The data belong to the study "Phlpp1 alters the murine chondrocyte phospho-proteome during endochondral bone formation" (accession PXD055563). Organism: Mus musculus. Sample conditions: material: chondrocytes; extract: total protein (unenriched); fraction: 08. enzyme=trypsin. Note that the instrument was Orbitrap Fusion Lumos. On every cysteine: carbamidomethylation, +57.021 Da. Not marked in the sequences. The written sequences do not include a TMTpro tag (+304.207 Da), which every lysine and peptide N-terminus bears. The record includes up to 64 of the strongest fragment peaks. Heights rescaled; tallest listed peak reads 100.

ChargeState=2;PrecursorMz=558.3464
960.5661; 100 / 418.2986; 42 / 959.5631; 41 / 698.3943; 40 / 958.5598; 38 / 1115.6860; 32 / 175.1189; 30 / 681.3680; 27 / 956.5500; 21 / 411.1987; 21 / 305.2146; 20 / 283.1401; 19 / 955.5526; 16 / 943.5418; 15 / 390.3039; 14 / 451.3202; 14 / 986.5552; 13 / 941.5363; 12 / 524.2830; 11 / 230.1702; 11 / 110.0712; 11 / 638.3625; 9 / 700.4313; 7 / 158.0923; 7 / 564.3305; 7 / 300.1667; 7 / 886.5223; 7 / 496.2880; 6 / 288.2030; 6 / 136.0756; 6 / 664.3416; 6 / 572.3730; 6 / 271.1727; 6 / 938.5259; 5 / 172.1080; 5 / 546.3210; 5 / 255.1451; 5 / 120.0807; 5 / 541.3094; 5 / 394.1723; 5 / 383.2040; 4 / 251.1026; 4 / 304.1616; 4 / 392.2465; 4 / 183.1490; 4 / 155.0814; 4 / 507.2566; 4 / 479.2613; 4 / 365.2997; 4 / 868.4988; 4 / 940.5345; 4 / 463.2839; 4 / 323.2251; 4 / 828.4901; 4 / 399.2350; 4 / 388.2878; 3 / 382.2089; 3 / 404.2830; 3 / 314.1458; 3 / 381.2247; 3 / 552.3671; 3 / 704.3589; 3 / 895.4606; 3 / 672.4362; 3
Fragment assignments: b1 at 418.2986, y6 at 698.3943, p at 1115.6860, y1 at 175.1189, y6-NH3 at 681.3680, int(PGQQ) at 411.1987, tag ion at 305.2146, int(PGQ) at 283.1401, a1 at 390.3039, int(PGQQL) at 524.2830, b4 at 700.4313, y1-NH3 at 158.0923, y2 at 288.2030, b3 at 572.3730, b5 at 828.4901, y3-NH3 at 399.2350, int(GQQ) at 314.1458, a4 at 672.4362
Likeliest peptide: LPGQQLR (95%)
Modifications: only the fixed ones; Precursor error: -0.1 ppm; Intensity explained: 39%; Bond coverage: 5 of 6; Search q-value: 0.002; Species: Mus musculus; Measured neutral mass: 1114.678 Da